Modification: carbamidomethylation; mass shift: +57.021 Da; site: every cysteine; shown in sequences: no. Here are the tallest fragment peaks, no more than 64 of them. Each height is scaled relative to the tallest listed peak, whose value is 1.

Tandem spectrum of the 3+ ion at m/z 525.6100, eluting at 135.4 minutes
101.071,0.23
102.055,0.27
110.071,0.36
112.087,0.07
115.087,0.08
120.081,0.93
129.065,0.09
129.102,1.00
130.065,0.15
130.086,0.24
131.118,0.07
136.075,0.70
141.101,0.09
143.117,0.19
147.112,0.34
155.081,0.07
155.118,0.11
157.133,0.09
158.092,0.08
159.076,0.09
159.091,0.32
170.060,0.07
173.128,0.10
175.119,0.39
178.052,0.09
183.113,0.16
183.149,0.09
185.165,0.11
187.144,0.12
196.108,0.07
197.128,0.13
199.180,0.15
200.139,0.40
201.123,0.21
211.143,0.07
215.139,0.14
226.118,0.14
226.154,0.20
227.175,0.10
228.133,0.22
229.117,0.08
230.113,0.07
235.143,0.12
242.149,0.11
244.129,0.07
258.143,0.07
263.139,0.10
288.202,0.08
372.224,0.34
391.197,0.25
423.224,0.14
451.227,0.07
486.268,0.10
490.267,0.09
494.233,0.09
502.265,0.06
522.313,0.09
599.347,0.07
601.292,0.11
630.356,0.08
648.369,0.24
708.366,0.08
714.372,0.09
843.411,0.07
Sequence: NIYVLQELDNPGAK selected as M+1
Match probability: 65%
Other possibilities: NIYVLQ(deam)ELDNPGAK 25%
The 1 Da shift has two readings: isotope or deamidation.
From protein: X-ray repair cross-complementing protein 6 (XRCC6, P12956); Species: Homo sapiens; Measured neutral mass: 1573.808 Da (M+1 peak)
Peak labels (best match):
- y1, 147.112
- y4, 372.224
- y5, 486.268
- y6, 601.292
- y7, 714.372
- y8, 843.411
- b2, 228.133
- b3, 391.197
- b4, 490.267
- y1-H2O, 129.102
- y1-NH3, 130.086
- y2-NH3, 201.123
- y3-NH3, 258.143
- a2, 200.139
- PGA internal, 226.118
- imm Q, 101.071
- imm E, 102.055
- imm Y, 136.075

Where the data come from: Species sampled: Homo sapiens. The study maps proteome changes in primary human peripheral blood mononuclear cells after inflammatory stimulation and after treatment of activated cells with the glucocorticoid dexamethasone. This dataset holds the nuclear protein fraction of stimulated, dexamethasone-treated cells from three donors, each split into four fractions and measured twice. Conditions of this sample: material: peripheral blood mononuclear cells; treatment: inflammatory stimulation plus dexamethasone; extract: nuclear proteins; method: Q Exactive LC-MS/MS. The sample was digested using trypsin. The fragmentation method was HCD.